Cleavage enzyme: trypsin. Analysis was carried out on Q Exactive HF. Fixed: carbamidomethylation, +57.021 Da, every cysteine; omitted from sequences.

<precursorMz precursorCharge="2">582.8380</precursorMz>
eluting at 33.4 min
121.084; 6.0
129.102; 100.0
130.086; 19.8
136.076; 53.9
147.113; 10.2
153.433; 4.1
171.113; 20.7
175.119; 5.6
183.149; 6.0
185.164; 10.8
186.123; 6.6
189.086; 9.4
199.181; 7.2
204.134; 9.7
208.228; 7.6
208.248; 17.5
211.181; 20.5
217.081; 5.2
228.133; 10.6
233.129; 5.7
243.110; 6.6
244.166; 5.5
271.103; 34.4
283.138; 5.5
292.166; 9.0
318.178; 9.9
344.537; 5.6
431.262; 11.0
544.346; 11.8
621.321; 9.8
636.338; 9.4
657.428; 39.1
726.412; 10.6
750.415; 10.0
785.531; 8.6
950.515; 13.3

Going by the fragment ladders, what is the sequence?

The 2+ precursor at m/z 582.8380 corresponds to a neutral mass of 1163.661 Da.

With water plus a proton (19.018) as the starting point, the y ladder from the C-terminus reads:
y1 147.113: +128.095 = K
y2 204.134: +57.021 = G
y3 318.178: +114.044 = N
y4 431.262: +113.084 = L/I
y5 544.346: +113.084 = L/I
y6 657.428: +113.082 = L/I
y7 785.531: +128.103 = K
Mass difference, last y ion to MH+: 379.14 = a stretch that the mass alone does not identify

b ladder, read from the N-terminal end, beginning with a proton (1.007):
b2 217.081: +216.074 = perhaps D + T, or E + S (order unknown)
b(n) 621.321: +404.240 = a stretch that the mass alone does not identify

Given the precursor mass, the b ion at 217.081 and the y ion at 785.531 break bonds that are 163.06 apart: Y

These singly charged ions give only part of the sequence: [216.074 Da]YKLLLNGK. Leu and Ile weigh the same, so both are written L.

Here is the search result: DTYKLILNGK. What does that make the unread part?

DT weighs 216.075, for the gap of 216.074.
The peptide's calculated mass is 1163.655 Da.

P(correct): 99%
Assigned peaks: 129.10 (y1-H2O); 130.09 (y1-NH3); 136.08 (Y immonium); 147.11 (y1); 186.12 (y2-H2O); 189.09 (a2); 204.13 (y2); 217.08 (b2); 318.18 (y3); 431.26 (y4); 544.35 (y5); 621.32 (b5); 657.43 (y6); 785.53 (y7)